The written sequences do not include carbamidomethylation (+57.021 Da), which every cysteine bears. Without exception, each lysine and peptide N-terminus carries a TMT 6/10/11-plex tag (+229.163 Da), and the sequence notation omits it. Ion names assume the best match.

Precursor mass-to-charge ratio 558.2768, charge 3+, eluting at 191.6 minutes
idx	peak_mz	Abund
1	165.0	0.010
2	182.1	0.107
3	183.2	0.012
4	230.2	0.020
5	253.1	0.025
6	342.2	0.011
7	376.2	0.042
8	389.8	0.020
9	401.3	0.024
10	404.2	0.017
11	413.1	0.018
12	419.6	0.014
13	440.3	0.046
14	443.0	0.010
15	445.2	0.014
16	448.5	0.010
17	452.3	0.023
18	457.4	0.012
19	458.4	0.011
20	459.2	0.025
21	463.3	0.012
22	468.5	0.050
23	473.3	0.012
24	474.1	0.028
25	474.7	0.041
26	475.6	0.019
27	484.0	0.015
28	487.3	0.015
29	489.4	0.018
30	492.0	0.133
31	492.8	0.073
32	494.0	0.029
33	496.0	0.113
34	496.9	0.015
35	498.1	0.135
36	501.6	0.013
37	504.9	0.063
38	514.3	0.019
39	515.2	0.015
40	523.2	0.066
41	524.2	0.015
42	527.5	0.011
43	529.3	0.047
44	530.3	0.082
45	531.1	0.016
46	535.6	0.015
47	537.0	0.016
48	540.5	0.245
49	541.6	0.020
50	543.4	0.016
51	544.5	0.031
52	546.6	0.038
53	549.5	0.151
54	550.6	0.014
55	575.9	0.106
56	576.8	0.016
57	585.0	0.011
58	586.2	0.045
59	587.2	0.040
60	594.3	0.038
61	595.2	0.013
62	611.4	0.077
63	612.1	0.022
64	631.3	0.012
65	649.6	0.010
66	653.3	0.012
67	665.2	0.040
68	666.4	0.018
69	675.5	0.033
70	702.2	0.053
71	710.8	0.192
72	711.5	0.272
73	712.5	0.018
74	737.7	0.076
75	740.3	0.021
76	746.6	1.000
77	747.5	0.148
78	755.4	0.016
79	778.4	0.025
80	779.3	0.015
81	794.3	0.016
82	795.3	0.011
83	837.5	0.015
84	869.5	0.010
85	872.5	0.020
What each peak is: 182.1 is y1, 253.1 is y2, 452.3 is y4, 523.2 is y5, 594.3 is y6, 665.2 is y7, 778.4 is b5, 504.9 is b7^2, 540.5 is b8^2, 575.9 is b9^2, 611.4 is b10^2, 675.5 is b11^2, 710.8 is b12^2, 746.6 is b13^2, 496.0 is b7-H2O^2, 524.2 is y5 M+1, 595.2 is y6 M+1, 666.4 is y7 M+1, 779.3 is b5 M+1
Peptide call: ALCGFTEAAAQAAY
Chance of being right: 0.90
Formula: C71[13C]4H114N17[15N]O23S
Explained intensity: 50%
Bond coverage: 8 of 13
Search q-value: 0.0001
Observed mass: 1671.809 Da
Specificity: one end was not made by the enzyme

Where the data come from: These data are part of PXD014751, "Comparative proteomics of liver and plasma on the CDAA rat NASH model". Species of origin: Rattus norvegicus. Sample details: strain: Han Wistar (RjHan:WI); time: 12 weeks on diet; diet: CDAA and CSAA animals mixed in one TMT plex. Enzymatic digestion was performed using trypsin. Instrument and fragmentation method: Orbitrap Fusion Lumos, CID. MS2 resolution: low (0.5 m/z tolerance).